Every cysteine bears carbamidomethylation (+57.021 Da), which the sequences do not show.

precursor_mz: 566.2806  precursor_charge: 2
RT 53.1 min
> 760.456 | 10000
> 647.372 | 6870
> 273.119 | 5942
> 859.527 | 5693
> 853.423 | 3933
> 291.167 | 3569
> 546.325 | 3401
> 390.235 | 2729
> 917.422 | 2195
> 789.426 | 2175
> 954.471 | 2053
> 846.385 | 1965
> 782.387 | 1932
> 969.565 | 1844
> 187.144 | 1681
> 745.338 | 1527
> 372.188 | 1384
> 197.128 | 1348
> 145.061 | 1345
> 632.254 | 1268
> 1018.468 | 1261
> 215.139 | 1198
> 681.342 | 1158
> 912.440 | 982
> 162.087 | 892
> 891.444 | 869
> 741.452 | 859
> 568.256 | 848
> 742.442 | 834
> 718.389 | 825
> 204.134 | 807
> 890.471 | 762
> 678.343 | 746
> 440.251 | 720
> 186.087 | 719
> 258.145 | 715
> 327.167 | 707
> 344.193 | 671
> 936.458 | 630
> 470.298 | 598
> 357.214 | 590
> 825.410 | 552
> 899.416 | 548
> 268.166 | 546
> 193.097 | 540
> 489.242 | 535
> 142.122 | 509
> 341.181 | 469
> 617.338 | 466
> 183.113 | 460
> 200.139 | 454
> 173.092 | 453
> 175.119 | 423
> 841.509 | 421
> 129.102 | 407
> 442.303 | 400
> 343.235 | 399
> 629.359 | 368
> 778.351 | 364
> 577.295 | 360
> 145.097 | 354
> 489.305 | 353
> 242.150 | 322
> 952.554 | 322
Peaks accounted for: y1 +R (175.119); y4 +M(ox)M(ox)Y (632.254); y5 +L (745.338); y6 +T (846.385); y7 +A (917.422); y8 +T (1018.468); b2 +IT (215.139); y4-CH4SO (568.256); y5-CH4SO (681.342); y6-CH4SO (782.387); y7-CH4SO (853.423); y7-H2O (899.416); y8-CH4SO (954.471); b2-H2O (197.128); b3-H2O (268.166); a2 (187.144)
Candidate sequences:
#1 ITATLM(ox)M(ox)YR (secure)
PTMs: oxidation on M6 and oxidation on M7
Formula: C48H82N12O15S2
Theoretical neutral mass: 1130.5464 Da
Intensity explained: 26%
Backbone bonds with an ion: 6 of 8
Neutral mass: 1130.547 Da
Stretches of unproven order: M6-Y8
Likely co-fragmented peptide: SGQVLTGVVSGK, charge 2, m/z 566.32; its peaks: b2 (145.061); y2 (204.134); b3 (273.119); y3 (291.167); b4 (372.188); y4 (390.235); y5 (489.305); y6 (546.325); y7 (647.372); y8 (760.456); y9 (859.527)

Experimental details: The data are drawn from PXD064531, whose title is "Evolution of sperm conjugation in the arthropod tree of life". enzyme=trypsin. Spectra from Orbitrap Fusion Lumos.